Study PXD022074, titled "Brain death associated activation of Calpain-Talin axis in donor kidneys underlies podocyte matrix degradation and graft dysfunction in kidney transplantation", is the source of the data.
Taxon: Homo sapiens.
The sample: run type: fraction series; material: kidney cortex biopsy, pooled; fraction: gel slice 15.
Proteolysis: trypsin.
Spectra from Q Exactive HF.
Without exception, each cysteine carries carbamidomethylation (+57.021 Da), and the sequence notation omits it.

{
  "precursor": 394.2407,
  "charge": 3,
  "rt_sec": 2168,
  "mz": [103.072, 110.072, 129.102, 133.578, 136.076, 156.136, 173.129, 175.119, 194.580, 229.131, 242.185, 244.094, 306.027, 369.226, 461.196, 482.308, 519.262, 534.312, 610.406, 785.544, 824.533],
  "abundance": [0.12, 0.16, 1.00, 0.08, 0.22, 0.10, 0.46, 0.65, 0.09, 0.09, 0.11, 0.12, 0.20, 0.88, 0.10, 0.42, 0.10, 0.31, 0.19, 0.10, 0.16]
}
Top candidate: INETLKLPPR, probability 0.99
Mods: none; Elemental formula: C53H93N15O15; Error: +2.3 ppm; Explained intensity: 50%; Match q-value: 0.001; From protein: Alpha-parvin (PARVA, Q9NVD7); Measured neutral mass: 1179.700 Da; Order not shown by the fragments: N2-E3, T4-L5
Explained peaks: y1 = 175.12, internal LK = 242.19, internal NE = 244.09, y3 = 369.23, y4 = 482.31, y9^2 = 534.31, y5 = 610.41, y7 = 824.53